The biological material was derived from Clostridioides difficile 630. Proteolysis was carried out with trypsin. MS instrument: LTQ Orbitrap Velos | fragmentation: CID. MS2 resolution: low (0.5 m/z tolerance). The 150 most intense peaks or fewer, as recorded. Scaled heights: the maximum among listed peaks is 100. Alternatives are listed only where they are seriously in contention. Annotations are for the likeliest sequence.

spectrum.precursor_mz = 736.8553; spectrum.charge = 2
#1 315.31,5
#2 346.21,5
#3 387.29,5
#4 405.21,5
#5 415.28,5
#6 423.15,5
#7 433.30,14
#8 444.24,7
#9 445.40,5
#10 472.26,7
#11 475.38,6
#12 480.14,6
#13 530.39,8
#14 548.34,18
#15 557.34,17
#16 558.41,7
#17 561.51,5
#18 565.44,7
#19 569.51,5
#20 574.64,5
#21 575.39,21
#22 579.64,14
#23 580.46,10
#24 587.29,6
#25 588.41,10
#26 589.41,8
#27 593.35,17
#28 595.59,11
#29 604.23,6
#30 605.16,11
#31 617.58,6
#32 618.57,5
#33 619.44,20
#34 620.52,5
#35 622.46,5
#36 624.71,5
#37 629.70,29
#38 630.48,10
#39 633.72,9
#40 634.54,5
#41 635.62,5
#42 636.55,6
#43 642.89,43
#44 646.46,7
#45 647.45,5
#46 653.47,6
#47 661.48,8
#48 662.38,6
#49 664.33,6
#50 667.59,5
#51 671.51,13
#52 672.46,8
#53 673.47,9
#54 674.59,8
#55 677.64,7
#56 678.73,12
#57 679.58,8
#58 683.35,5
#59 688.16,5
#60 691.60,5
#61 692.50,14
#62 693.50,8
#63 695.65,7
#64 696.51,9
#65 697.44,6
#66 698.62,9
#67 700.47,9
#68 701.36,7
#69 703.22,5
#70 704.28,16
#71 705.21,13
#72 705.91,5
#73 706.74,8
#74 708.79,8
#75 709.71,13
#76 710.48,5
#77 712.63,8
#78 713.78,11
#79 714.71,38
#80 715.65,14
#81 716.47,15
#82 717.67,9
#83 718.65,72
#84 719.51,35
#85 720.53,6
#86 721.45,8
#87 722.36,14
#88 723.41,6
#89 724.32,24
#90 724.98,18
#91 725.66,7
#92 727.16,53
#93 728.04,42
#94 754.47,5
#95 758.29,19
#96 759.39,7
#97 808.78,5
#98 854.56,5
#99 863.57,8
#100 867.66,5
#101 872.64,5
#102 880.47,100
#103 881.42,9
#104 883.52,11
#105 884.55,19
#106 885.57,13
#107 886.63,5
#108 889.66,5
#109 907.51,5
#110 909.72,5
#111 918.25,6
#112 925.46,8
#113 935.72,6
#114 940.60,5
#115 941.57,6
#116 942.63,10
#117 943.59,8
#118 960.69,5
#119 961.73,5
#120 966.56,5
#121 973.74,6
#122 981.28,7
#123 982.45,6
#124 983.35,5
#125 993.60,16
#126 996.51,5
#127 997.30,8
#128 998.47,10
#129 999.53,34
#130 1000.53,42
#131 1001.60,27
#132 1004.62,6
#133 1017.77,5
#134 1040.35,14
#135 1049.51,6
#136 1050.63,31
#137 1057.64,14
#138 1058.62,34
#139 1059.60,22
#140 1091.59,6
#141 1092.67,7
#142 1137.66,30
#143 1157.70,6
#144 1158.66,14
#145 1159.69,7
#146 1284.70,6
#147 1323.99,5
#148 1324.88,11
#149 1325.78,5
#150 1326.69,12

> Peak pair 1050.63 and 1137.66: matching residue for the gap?
Observed difference: 87.03. Matching residue: serine (S). Residue mass: 87.03.

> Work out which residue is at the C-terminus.
Lysine [K].

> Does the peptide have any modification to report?
No, there is none to report.

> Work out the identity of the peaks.
- 346.21: y3+
- 433.30: y4+
- 548.34: y5+
- 619.44: y6+
- 880.47: y8+
- 993.60: y9+
- 1050.63: y10+
- 1137.66: y11+
- 1284.70: y12+
- 642.89: y12++
- 593.35: b6+
- 854.56: b8+
- 925.46: b9+
- 1326.69: b13+
- 415.28: y4-H2O+
- 530.39: y5-H2O+
- 405.21: b4-H2O+
- 575.39: b6-H2O+
- 722.36: b7-H2O+
- 907.51: b9-H2O+
- 565.44: a6+
- 620.52: y6+ 13C
- 723.41: b7-H2O+ 13C
- 881.42: y8+ 13C

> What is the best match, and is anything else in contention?
- STFSGIFNADSAQK (99%)